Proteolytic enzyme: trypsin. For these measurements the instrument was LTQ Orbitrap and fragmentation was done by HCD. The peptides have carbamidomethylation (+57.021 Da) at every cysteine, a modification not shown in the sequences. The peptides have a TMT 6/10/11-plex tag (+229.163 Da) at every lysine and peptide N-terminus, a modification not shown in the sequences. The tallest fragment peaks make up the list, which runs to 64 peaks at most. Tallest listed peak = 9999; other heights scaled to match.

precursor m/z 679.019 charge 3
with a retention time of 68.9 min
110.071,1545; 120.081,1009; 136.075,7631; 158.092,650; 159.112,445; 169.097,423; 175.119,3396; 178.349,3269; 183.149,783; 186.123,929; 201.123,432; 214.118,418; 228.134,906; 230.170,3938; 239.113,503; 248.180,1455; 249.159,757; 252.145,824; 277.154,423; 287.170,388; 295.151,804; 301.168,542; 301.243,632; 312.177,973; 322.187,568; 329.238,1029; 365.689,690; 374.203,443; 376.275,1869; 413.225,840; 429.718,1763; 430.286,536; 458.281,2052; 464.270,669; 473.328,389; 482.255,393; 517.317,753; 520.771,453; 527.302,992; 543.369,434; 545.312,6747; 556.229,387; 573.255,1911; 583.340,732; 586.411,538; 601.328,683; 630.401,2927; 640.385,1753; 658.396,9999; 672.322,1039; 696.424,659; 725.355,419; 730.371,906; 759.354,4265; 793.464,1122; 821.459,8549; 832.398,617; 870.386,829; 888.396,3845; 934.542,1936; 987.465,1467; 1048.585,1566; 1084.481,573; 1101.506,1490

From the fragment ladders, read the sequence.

The precursor has m/z 679.019 and charge 3+, which gives a neutral mass of 2034.035 Da.

y series, reading in from the C-terminus, initial value water plus a proton (19.018):
y1 175.119: +156.101 = R
y2 312.177: +137.058 = H
y3 413.225: +101.048 = T
y4 573.255: +160.030 = C(+57.02)
y5 672.322: +99.067 = V
y6 759.354: +87.032 = S
y7 888.396: +129.042 = E
y8 987.465: +99.069 = V
y9 1101.506: +114.041 = N
Remainder from the last y ion to MH+: 933.54 = a gap, not read here

b ladder from the N-terminus, baseline proton = 1.007:
b1 329.238: +328.231 = V with the terminal +229.16
b2 458.281: +129.043 = E
b3 545.312: +87.031 = S
b4 658.396: +113.084 = L/I
b5 821.459: +163.063 = Y
b6 934.542: +113.083 = L/I
b7 1048.585: +114.043 = N

Peptide matched to the spectrum: VESIYLNVESVCTHR, computed mass 2034.041 Da. Note that the steps do not separate L from I.

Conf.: 0.99
Annotated peaks:
110.071: H immonium
136.075: Y immonium
158.092: y1-17
175.119: y1
186.123: int(NV-28)
201.123: int(SI)
214.118: int(NV)
228.134: int(LN)
230.170: cleaved tag
239.113: int(TH)
249.159: int(IY-28)
277.154: int(IY)
295.151: y2-17
301.243: a1
312.177: y2
329.238: b1
413.225: y3
430.286: a2
458.281: b2
517.317: a3
527.302: b3-18
545.312: b3
556.229: y4-17
573.255: y4
630.401: a4
640.385: b4-18
658.396: b4
672.322: y5
759.354: y6
793.464: a5
821.459: b5
870.386: y7-18
888.396: y7
934.542: b6
987.465: y8
1048.585: b7
1084.481: y9-17
1101.506: y9